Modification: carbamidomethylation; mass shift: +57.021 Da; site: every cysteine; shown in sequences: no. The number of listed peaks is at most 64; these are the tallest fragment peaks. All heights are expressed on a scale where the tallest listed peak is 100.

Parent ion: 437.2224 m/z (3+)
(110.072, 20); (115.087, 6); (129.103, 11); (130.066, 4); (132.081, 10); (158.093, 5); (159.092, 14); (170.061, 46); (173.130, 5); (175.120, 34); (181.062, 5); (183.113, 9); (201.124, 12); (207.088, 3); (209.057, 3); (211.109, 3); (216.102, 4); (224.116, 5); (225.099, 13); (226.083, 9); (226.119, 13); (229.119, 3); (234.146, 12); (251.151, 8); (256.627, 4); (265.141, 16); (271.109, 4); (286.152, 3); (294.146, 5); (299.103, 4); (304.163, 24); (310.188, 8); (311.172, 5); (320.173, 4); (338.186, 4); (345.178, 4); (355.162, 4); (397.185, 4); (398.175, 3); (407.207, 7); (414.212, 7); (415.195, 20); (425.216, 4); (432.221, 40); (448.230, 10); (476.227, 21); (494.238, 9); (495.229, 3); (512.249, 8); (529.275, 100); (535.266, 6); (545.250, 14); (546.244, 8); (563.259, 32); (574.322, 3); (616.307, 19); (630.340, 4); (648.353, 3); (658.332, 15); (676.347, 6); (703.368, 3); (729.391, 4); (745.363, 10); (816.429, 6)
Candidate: Q[+0.9840]NIHSLSPQER (good) / QN[+0.9840]IHSLSPQER (speculative)
These differ only in where the modification sits.
Modifications: deamidation on Q1; Precursor mass error: +2.4 ppm; Explained intensity: 65%; Protein match: L-dopachrome tautomerase (DCT, P40126); Order not shown by the fragments: Q1-H4
Assignments (top candidate): y4 = 529.275, y3 = 432.221, y1 = 175.120, b5-H2O = 563.259, y2 = 304.163, b4-H2O = 476.227, y3-NH3 = 415.195, immonium H = 110.072, y5 = 616.307, y4++ = 265.141, HS internal = 225.099, PQ internal = 226.119, SL internal = 201.124, b2-H2O = 226.083, SL-H2O internal = 183.113, b4 = 494.238, y4-NH3 = 512.249, IH internal = 251.151, y3-H2O = 414.212, b6-H2O = 676.347, y7 = 816.429, y1-NH3 = 158.093, SL-CO internal = 173.130, HSLS internal = 425.216, PQE internal = 355.162, IHS-H2O internal = 320.173, y4-NH3++ = 256.627, IHS internal = 338.186, y6 = 729.391, y2-H2O = 286.152, HS-H2O internal = 207.088

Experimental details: Source organism: Homo sapiens. Protease used: trypsin. Dissociation method: HCD.